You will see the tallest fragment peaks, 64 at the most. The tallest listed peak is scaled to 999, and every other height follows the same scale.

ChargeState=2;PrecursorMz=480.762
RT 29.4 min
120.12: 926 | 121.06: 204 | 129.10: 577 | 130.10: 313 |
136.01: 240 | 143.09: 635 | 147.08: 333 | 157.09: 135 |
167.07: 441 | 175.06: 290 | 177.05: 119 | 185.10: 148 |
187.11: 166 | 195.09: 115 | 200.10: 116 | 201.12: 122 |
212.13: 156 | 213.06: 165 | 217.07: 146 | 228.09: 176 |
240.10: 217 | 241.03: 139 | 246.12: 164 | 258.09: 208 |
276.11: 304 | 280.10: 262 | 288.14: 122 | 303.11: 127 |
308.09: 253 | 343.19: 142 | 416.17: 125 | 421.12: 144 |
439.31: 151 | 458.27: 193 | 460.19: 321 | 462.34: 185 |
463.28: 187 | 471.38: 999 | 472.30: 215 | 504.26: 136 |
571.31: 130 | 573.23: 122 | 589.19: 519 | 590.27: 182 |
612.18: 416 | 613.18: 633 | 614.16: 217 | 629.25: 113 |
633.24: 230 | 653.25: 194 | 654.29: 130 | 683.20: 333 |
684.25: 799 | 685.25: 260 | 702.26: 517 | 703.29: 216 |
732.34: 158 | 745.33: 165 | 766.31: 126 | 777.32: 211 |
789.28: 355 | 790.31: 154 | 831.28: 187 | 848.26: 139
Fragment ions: 147.08 [y1], 276.11 [y2], 439.31 [y3], 653.25 [y5], 766.31 [y6], 308.09 [b2], 421.12 [b3], 129.10 [y1-H2O], 258.09 [y2-H2O], 504.26 [b4-H2O], 167.07 [a1], 280.10 [a2], 471.38 [prec-H2O++], 136.01 [Y immonium]
Peptide: H[Carbamidomethyl]ILTYEK (0.65); else [Carbamidomethyl]-HILTYEK (0.25)
Localization is not certain.
Measured neutral mass: 959.509 Da

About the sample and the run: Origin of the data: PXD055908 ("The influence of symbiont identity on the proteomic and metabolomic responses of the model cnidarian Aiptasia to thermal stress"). Sample from Exaiptasia diaphana. Recorded for this sample: material: host tissue fraction (symbionts removed). Digest: trypsin. Acquisition details: instrument Orbitrap Fusion Lumos, fragmentation HCD. Low-resolution MS/MS; allow 0.5 m/z on fragment masses.